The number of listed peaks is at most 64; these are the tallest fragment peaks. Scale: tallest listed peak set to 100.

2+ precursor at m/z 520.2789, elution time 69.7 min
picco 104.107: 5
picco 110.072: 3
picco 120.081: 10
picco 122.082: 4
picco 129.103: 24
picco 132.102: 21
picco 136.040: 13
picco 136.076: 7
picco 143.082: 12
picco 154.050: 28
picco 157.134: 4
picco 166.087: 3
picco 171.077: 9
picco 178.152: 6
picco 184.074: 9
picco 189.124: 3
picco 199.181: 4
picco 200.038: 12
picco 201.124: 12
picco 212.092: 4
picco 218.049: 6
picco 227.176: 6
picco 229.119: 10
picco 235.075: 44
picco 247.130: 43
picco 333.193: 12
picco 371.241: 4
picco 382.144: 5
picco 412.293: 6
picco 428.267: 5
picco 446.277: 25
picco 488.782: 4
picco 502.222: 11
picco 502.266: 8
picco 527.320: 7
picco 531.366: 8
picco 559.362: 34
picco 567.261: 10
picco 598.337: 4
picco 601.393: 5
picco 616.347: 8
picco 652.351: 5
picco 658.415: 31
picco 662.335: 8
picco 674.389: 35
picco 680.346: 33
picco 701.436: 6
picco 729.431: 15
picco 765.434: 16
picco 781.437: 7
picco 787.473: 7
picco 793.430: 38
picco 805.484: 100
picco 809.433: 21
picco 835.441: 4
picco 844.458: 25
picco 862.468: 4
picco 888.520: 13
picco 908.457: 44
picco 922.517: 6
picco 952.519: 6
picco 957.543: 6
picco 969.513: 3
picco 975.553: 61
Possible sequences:
1) SM(ox)FGKLIDL - 99%
Calculated monoisotopic mass: 1038.5420 Da
Explained intensity: 59%
Cleavages seen: 8 of 8
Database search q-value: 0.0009
Protein: Integrator complex subunit 14 (INTS14, Q96SY0)
Residues: 199-207
Taxon: Homo sapiens
Precursor neutral mass: 1038.543 Da
Ions assigned: 120.081 -> imm(F); 132.102 -> y1; 171.077 -> b2-CH4SO; 199.181 -> LI-CO internal; 227.176 -> LI internal; 229.119 -> y2-H2O; 235.075 -> b2; 247.130 -> y2; 333.193 -> FGK internal; 382.144 -> b3; 412.293 -> GKLI internal; 446.277 -> FGKL internal; 567.261 -> b5; 601.393 -> y5; 616.347 -> b6-CH4SO; 652.351 -> a6; 658.415 -> y6; 662.335 -> b6-H2O; 680.346 -> b6; 729.431 -> b7-CH4SO; 765.434 -> a7; 787.473 -> y7-H2O; 793.430 -> b7; 805.484 -> y7; 844.458 -> b8-CH4SO; 888.520 -> y8-CH4SO; 908.457 -> b8; 952.519 -> y8

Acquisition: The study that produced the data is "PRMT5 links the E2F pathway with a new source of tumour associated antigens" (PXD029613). In terms of species, the sample is from Homo sapiens. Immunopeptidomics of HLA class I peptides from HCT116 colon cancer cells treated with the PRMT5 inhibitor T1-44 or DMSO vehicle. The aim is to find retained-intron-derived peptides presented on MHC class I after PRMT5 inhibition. Sample details: strain: HCT116; material: colon cancer cells. Undigested sample; no protease applied. MS used: Orbitrap Fusion Lumos.